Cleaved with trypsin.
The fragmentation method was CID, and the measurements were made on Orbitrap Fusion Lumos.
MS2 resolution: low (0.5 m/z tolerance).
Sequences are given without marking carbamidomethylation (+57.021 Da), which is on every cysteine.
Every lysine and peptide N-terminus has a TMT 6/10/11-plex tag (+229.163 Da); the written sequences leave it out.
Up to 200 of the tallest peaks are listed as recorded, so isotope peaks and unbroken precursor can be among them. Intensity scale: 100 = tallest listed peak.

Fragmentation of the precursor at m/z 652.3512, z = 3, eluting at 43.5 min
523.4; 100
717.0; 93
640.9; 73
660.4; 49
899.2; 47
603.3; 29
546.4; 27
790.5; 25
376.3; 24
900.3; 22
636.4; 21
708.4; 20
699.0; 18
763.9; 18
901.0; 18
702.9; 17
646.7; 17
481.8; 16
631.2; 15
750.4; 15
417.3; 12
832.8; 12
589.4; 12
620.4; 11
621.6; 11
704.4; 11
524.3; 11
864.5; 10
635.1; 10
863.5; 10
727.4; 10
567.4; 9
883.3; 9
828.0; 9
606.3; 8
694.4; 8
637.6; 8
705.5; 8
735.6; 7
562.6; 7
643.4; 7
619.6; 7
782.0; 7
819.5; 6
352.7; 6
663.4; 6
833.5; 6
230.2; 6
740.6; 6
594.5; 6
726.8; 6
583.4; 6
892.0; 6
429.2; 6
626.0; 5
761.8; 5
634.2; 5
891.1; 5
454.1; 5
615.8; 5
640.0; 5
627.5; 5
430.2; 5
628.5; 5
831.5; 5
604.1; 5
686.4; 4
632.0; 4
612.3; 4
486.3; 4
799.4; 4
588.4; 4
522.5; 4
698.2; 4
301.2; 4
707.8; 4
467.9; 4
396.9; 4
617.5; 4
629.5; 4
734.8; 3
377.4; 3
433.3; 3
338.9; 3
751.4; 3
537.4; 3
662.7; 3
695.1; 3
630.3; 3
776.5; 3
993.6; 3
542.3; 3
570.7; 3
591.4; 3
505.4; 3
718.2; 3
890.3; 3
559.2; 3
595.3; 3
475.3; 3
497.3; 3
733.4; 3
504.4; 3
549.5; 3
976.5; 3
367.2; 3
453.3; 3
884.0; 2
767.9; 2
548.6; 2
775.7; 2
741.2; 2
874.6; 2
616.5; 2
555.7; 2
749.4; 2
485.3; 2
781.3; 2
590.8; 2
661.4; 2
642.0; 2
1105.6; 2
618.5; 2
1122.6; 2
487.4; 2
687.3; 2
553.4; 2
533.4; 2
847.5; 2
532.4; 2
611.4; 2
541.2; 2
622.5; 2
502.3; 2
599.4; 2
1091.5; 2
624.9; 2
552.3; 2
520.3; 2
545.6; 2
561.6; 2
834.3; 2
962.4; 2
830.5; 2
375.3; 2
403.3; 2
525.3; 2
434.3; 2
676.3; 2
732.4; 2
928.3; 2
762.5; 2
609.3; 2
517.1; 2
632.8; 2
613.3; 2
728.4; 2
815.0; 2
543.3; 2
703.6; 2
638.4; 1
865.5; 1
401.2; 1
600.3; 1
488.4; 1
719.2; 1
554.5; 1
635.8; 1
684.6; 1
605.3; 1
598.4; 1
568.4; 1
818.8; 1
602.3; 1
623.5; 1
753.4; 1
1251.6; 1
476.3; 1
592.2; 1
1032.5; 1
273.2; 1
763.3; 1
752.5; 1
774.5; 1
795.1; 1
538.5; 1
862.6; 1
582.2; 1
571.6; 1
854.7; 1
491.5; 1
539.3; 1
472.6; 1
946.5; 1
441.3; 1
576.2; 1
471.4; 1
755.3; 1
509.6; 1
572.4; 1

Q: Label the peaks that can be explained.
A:
376.3  y1 +K
523.4  y2 +F
636.4  y3 +I
750.4  y4 +N
864.5  y5 +N
993.6  y6 +E
1122.6  y7 +E
367.2  b1 +H
567.4  b3 +SL
704.4  b4 +H
833.5  b5 +E
417.3  b5²⁺
481.8  b6²⁺ +E
546.4  b7²⁺ +E
603.3  b8²⁺ +N
660.4  b9²⁺ +N
717.0  b10²⁺ +I
790.5  b11²⁺ +F
646.7  precursor-H2O³⁺
377.4  y1+i
524.3  y2+i
568.4  b3+i
637.6  y3+i
834.3  b5+i
865.5  y5+i

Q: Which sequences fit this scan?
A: HSLHEEENNIFK
Assignment confidence: 0.99